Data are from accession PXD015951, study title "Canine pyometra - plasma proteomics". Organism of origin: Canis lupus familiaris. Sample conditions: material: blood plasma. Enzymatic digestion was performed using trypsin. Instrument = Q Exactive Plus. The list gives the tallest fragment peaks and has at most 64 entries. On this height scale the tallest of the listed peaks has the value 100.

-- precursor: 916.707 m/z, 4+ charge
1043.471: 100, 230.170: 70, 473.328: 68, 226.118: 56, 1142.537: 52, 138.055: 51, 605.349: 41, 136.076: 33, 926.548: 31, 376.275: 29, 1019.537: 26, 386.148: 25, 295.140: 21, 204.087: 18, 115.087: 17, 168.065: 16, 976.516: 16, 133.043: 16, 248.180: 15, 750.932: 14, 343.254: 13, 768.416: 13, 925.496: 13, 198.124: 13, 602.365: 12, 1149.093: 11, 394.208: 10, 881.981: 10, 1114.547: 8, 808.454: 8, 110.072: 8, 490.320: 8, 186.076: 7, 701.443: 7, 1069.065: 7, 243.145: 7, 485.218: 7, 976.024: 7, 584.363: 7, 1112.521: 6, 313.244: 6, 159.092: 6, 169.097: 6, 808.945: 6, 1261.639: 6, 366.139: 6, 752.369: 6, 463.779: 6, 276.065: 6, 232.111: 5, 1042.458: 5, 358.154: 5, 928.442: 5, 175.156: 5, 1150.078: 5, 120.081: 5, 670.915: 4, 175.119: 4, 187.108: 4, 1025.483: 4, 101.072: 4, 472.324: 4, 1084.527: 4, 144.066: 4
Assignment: (tmt)-LFDYC(cam)DVPQC(cam)VSTSFDC(cam)GK(tmt)PQVEPK(tmt) 0.99
Calculated monoisotopic mass: 3662.8028 Da
Backbone bonds with an ion: 21 of 24
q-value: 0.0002
From protein: Plasminogen (PLG, P80009)
Protein positions: 74-98
Species: Canis lupus
Residues whose order the peaks leave open: P8-Q9, G18-K19, P20-Q21
Peak annotations:
1043.471: 100 = b6, 230.170: 70 = cleaved tag, 473.328: 68 = y2, 226.118: 56 = internal PQ, 1142.537: 52 = b7, 138.055: 51 = none, 605.349: 41 = b3, 136.076: 33 = imm(Y), 926.548: 31 = y6, 376.275: 29 = y1, 1019.537: 26 = y14++, 386.148: 25 = internal PQC(cam), 295.140: 21 = none, 204.087: 18 = none, 115.087: 17 = none, 168.065: 16 = none, 976.516: 16 = none, 133.043: 16 = imm(C(cam)), 248.180: 15 = none, 750.932: 14 = y9++, 343.254: 13 = b1, 768.416: 13 = b4, 925.496: 13 = y12++, 198.124: 13 = internal PQ-CO, 602.365: 12 = y3, 1149.093: 11 = y16++, 394.208: 10 = none, 881.981: 10 = y11++, 1114.547: 8 = a7, 808.454: 8 = y10++, 110.072: 8 = none, 490.320: 8 = b2, 186.076: 7 = none, 701.443: 7 = y4, 1069.065: 7 = y15++, 243.145: 7 = none, 485.218: 7 = internal VPQC(cam), 976.024: 7 = y13++, 584.363: 7 = y3-H2O, 1112.521: 6 = none, 313.244: 6 = none, 159.092: 6 = none, 169.097: 6 = internal VS-H2O, 808.945: 6 = none, 1261.639: 6 = y18++, 366.139: 6 = none, 752.369: 6 = none, 463.779: 6 = y6++, 276.065: 6 = internal C(cam)D, 232.111: 5 = none, 1042.458: 5 = none, 358.154: 5 = none, 928.442: 5 = b5, 175.156: 5 = none, 1150.078: 5 = none, 120.081: 5 = imm(F), 670.915: 4 = y8++, 175.119: 4 = none, 187.108: 4 = internal VS, 1025.483: 4 = none, 101.072: 4 = imm(Q), 472.324: 4 = none, 1084.527: 4 = none, 144.066: 4 = none